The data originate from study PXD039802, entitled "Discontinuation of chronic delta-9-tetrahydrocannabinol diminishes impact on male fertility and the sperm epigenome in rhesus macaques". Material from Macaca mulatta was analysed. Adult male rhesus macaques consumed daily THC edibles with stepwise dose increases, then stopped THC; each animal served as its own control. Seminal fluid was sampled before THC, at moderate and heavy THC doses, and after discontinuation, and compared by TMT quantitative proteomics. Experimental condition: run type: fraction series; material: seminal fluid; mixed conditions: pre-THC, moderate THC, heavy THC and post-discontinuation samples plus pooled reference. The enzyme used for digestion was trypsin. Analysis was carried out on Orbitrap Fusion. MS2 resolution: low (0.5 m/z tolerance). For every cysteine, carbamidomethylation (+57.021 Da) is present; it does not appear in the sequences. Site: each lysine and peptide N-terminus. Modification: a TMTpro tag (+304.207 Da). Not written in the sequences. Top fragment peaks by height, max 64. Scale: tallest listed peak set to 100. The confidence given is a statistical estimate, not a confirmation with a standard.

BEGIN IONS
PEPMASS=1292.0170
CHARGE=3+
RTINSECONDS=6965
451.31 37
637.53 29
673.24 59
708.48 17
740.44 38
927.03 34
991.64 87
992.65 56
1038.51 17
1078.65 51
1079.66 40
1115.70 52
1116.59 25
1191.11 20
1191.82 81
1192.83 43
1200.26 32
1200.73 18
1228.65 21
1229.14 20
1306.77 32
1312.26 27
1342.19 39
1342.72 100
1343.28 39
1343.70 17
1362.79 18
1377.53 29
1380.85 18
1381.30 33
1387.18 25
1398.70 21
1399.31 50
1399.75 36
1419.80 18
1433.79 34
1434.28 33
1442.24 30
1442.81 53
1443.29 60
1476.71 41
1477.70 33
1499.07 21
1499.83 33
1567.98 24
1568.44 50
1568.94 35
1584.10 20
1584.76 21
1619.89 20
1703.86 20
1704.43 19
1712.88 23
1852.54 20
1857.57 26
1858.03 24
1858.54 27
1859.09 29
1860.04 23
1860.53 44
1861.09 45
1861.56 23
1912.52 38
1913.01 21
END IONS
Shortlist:
  ANSYPYDFVDCSAIDKLDLSPWASVK	90%
Chemical formula: C158[13C]21H272N34[15N]6O52S | Precursor neutral mass: 3873.029 Da | Stretches of unproven order: A1-Y4, P5-D7, F8-D10, C11-K16, P21-W22, S24-V25
Explained peaks:
y1+ 451.31
y3+ 637.53
y4+ 708.48
b4+ 740.44
y6+ 991.64
y6+ iso1 992.65
y7+ 1078.65
y7+ iso1 1079.66
b7+ 1115.70
b7+ iso1 1116.59
y8+ 1191.82
y8+ iso1 1192.83
y9+ 1306.77
b18++ 1342.19
b19++ 1398.70
y10+ 1419.80
b20++ 1442.24
b10+ 1476.71
b10+ iso1 1477.70
y22++ 1567.98
b22++ 1584.10